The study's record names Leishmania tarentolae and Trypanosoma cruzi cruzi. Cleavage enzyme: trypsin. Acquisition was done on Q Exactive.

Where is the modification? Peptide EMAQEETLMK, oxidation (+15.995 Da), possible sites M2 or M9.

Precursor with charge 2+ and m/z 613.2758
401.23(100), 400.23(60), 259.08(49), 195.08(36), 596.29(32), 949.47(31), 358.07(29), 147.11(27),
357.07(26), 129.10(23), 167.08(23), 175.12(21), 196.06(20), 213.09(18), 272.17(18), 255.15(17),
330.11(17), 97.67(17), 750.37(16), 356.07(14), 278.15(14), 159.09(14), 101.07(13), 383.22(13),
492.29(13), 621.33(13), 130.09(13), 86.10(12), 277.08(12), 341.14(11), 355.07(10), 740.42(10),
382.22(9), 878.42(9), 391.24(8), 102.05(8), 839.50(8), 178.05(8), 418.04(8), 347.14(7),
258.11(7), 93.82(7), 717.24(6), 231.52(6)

The site is M2: EM[+15.9949]AQEETLMK. Modification at M2 explains y2 at 278.15, y6 at 750.37 and y8 at 949.47; modification at M9 does not.

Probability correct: 99%
Identified fragments:
86.10  Imm-L/I
101.07  Imm-Q
102.05  a1
129.10  y1-H2O
130.09  y1-NH3
147.11  y1
213.09  b2-CH4SO
259.08  b2-H2O
277.08  b2
278.15  y2
330.11  b3-H2O
347.14  internal-M[+15.9949]AQ
391.24  y3
492.29  y4
621.33  y5
717.24  b6-NH3
750.37  y6
878.42  y7
949.47  y8